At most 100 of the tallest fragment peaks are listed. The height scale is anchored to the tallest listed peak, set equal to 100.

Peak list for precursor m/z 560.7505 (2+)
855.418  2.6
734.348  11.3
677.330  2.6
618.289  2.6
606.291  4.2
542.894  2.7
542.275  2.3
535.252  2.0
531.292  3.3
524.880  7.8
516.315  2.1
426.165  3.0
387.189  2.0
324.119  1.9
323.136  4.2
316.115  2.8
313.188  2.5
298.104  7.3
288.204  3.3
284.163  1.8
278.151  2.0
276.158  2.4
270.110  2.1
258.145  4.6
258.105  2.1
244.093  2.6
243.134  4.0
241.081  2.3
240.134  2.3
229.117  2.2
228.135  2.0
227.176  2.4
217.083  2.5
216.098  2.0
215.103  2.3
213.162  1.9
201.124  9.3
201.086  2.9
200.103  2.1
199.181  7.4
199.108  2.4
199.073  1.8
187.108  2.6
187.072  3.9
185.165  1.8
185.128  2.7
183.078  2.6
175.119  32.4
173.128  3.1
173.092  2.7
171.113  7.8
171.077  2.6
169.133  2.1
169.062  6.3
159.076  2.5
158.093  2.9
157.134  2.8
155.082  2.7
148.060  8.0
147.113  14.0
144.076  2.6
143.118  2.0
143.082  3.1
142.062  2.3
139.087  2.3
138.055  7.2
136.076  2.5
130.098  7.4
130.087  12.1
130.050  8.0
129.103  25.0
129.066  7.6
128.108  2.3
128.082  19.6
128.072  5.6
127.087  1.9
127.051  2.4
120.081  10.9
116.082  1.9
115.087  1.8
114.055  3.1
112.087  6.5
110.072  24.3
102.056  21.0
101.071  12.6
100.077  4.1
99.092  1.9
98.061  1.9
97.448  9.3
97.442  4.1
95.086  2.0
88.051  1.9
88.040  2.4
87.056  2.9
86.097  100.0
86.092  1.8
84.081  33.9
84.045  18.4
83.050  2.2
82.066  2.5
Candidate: EGEAGAAMQEK (confidence 99%)
Modifications: none
Mass error: -0.2 ppm
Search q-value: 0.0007
Protein match: Testis-specific Y-encoded-like protein 4 (Tspyl4, Q8VD63)
Neutral mass: 1119.486 Da
What each peak is: immonium E-H2O at 84.045, immonium K-NH3 at 84.081, immonium Q at 101.071, a1 at 102.056, y1-H2O at 129.103, y1-NH3 at 130.087, y1 at 147.113, a2 at 159.076, b2-H2O at 169.062, b2 at 187.072, y2-H2O at 258.145, y2 at 276.158, b3-H2O at 298.104, b3 at 316.115, y3-NH3 at 387.189, b5-H2O at 426.165, y4 at 535.252, y5 at 606.291, y6 at 677.330, y7 at 734.348

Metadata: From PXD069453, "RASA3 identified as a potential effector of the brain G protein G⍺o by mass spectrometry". Material from Mus musculus was analysed. The sample: material: whole brain lysate immunoprecipitate; treatment: control IgG IP; extract: gel plug in-gel tryptic digest. Proteolysis was carried out with trypsin. Data were collected with HCD fragmentation on Q Exactive Plus.